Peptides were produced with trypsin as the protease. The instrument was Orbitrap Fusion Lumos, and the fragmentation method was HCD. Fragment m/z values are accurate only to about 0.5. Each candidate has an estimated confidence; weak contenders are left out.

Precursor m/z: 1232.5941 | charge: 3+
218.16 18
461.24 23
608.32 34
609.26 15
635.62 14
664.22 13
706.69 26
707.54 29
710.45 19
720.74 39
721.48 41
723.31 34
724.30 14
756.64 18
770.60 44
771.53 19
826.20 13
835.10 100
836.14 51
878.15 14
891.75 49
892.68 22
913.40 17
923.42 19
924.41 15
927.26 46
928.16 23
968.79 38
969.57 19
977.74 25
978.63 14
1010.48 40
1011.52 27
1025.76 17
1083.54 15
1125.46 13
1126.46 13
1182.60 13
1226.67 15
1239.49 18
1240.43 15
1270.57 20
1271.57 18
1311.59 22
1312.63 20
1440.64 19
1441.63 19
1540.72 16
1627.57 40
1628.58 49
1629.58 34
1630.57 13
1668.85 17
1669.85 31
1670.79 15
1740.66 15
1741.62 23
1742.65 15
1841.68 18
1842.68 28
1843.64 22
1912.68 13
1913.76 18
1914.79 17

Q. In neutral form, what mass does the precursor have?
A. 3694.760 Da, which is the difference m/z − 1.00728 multiplied by 3.

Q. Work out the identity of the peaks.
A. 218.16 is y2+, 461.24 is y4+, 608.32 is y5+, 723.31 is y6+, 923.42 is y8+, 1010.48 is y9+, 1125.46 is y10+, 1239.49 is y11+, 1669.85 is y31++, 710.45 is b6+, 1270.57 is b11+, 664.22 is b12++, 1440.64 is b13+, 720.74 is b13++, 770.60 is b14++, 1668.85 is b15+, 835.10 is b15++, 891.75 is b16++, 927.26 is b17++, 977.74 is b18++, 913.40 is y17-H2O++, 1226.67 is precursor-H2O+++, 609.26 is y5+ 13C, 724.30 is y6+ 13C, 1011.52 is y9+ 13C, 1240.43 is y11+ 13C, 1271.57 is b11+ 13C, 1441.63 is b13+ 13C

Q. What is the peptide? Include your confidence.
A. NDKPVRPGQYDGLVELATICALCNDSSLDFNEAK
Confidence: 99%